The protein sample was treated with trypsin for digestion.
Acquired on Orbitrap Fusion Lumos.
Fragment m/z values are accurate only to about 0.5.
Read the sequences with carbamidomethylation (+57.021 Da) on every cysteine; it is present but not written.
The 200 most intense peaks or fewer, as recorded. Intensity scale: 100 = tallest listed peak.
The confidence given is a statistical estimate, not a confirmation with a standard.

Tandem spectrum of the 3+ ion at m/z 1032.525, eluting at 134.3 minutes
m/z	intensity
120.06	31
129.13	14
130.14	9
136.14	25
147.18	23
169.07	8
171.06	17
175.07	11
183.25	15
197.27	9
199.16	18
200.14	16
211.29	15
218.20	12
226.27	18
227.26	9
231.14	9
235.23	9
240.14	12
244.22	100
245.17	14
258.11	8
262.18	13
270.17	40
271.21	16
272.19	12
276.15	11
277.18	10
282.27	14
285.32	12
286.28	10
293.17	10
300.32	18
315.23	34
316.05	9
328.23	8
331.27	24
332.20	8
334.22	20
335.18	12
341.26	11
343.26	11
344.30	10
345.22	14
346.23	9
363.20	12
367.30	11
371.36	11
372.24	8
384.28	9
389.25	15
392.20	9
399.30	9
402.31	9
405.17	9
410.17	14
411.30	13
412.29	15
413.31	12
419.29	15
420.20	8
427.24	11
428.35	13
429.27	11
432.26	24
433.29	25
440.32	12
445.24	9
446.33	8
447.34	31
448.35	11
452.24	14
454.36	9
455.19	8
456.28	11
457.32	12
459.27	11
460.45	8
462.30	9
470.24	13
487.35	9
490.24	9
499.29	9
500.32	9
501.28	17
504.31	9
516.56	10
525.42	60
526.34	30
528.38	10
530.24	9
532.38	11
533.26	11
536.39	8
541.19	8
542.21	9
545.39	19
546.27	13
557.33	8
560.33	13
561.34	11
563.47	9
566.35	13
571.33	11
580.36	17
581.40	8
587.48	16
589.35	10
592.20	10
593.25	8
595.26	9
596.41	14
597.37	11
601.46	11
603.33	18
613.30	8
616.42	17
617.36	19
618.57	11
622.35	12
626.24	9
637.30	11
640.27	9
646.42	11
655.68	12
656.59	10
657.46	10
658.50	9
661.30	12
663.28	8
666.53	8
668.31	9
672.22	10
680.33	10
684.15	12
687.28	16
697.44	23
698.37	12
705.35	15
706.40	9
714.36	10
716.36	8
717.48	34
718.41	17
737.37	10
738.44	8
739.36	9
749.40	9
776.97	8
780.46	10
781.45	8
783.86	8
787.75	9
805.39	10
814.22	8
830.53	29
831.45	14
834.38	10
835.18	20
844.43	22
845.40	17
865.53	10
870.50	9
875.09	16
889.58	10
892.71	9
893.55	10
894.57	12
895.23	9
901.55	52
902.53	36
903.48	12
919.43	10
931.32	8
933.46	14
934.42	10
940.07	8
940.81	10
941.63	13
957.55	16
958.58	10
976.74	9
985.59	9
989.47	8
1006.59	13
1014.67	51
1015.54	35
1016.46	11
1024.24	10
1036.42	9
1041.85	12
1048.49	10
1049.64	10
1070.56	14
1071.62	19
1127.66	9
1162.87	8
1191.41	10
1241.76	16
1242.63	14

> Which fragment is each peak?
* 120.06 = immonium F
* 147.18 = y1
* 244.22 = y2
* 262.18 = b3
* 315.23 = y3
* 345.22 = b4-H2O
* 363.20 = b4
* 428.35 = y4
* 459.27 = b6-H2O
* 525.42 = y5
* 592.20 = b7
* 596.41 = y6
* 697.44 = y7
* 698.37 = y7 iso1
* 705.35 = b8
* 706.40 = b8 iso1
* 834.38 = b9
* 844.43 = y8
* 933.46 = b10
* 934.42 = b10 iso1
* 957.55 = y9
* 958.58 = y9 iso1
* 1048.49 = b11

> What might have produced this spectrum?
GGFTGGDIEVDGSVSSQFLTALLM[+15.9949]TAPLAPK
Reliability: 0.99
Alternative assignments: nothing close

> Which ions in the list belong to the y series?
y1, y2, y3, y4, y5, y6, y7, y8 and y9.

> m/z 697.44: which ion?
The signal at m/z 697.44 is annotated y7: the last 7 residues (TAPLAPK), charge 1+.